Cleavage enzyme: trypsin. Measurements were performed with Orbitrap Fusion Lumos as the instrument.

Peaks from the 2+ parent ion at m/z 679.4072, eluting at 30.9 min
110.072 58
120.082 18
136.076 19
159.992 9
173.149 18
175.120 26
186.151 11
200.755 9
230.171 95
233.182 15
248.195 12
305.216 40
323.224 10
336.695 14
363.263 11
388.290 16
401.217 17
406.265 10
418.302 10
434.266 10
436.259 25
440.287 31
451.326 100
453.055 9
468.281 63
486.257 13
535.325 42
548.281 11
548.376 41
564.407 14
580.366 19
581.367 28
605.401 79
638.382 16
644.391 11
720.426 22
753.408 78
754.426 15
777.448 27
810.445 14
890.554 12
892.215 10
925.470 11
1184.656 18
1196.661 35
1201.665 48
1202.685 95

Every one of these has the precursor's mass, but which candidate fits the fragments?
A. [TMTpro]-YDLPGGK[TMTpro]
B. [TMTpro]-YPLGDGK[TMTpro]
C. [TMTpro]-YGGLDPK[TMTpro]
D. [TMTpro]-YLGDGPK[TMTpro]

Answer: D
A count of matched b and y ions gives 2 for A, 2 for B, 4 for C and 10 for D.

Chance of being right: 0.99
Ion assignments:
136.08,imm(Y)
305.22,tag ion
440.29,a1
451.33,y1
468.28,b1
548.38,y2
581.37,b2
605.40,y3
638.38,b3
720.43,y4
753.41,b4
777.45,y5
810.45,b5